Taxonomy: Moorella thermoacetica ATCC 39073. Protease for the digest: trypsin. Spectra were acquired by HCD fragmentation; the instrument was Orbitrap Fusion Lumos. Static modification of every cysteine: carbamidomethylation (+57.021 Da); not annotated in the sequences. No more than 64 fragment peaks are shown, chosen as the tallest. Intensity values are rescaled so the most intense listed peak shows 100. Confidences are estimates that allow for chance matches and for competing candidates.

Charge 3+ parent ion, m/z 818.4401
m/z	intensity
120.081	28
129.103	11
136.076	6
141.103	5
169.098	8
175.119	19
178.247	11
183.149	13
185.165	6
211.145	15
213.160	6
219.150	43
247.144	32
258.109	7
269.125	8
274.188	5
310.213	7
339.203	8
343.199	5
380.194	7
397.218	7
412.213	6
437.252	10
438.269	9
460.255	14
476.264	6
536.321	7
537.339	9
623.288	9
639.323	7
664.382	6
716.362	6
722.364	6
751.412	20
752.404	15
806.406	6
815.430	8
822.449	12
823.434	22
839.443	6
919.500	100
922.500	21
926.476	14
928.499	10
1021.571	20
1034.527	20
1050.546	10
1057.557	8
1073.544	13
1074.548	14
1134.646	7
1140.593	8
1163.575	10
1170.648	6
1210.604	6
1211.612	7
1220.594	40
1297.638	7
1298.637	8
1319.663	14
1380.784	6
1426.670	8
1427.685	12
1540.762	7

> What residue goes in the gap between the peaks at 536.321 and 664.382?
The spacing of 128.061 matches glutamine (Q), whose residue mass is 128.059.

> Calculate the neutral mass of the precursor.
The m/z less the proton mass (1.00728), all multiplied by 3, is 2452.298 Da.

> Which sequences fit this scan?
AEGINPGLAVVLVGEDPASQVYVR
Reliability: 99%

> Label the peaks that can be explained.
175.119 -> y1, 274.188 -> y2, 437.252 -> y3, 536.321 -> y4, 664.382 -> y5, 751.412 -> y6, 822.449 -> y7, 919.500 -> y8, 460.255 -> y8++, 1034.527 -> y9, 1163.575 -> y10, 1220.594 -> y11, 1319.663 -> y12, 258.109 -> b3, 823.434 -> b9, 922.500 -> b10, 1021.571 -> b11, 1134.646 -> b12, 806.406 -> b9-NH3, 141.103 -> int PA-CO, 169.098 -> int PA, 185.165 -> int VL-CO, 213.160 -> int VL, 269.125 -> int NPG, 339.203 -> int PGLA, 438.269 -> int PGLAV, 537.339 -> int PGLAVV, 136.076 -> imm(Y)

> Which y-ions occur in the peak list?
y1, y2, y3, y4, y5, y6, y7, y8, y9, y10, y11 and y12.